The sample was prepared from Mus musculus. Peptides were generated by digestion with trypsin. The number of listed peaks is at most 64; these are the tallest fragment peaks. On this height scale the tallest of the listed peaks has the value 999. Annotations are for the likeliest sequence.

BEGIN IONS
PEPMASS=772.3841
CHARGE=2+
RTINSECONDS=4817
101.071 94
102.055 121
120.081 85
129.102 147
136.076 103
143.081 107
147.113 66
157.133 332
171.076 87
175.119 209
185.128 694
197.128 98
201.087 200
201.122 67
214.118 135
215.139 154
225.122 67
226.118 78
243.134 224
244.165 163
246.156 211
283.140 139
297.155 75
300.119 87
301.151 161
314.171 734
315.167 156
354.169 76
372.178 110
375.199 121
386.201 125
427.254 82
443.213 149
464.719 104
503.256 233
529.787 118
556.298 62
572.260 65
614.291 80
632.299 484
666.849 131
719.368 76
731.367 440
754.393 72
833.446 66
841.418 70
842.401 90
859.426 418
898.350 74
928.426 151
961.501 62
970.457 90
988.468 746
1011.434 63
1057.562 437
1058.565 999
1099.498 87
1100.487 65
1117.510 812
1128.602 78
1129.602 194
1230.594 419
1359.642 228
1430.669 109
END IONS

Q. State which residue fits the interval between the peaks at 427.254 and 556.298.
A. A difference of 129.044 is observed; it matches glutamate (E), residue mass 129.043.

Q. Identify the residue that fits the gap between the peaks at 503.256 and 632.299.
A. The two peaks differ by 129.043; this matches glutamate (E), residue mass 129.043.

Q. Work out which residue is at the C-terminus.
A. Arginine, written R.

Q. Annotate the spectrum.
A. imm(Q) 101.071 | imm(E) 102.055 | a(2) 157.133 | y(1) 175.119 | b(2) 185.128 | internal-AQ(+0.98) 201.087 | internal-Q(+0.98)L-CO 215.139 | internal-Q(+0.98)L 243.134 | y(2) 246.156 | b(3) 314.171 | internal-Q(+0.98)LE 372.178 | y(3) 375.199 | b(4) 427.254 | internal-AQ(+0.98)LE 443.213 | y(4) 503.256 | b(5) 556.298 | y(5)-H2O 614.291 | y(5) 632.299 | y(6) 731.367 | y(7)-H2O 841.418 | y(7)-NH3 842.401 | y(7) 859.426 | y(8)-H2O 970.457 | y(8) 988.468 | y(9)-H2O 1099.498 | y(9)-NH3 1100.487 | y(9) 1117.510 | y(10) 1230.594 | y(11) 1359.642 | y(12) 1430.669

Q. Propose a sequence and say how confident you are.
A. {"IAQ(+0.98)LEEQVEQEAR": "99%"}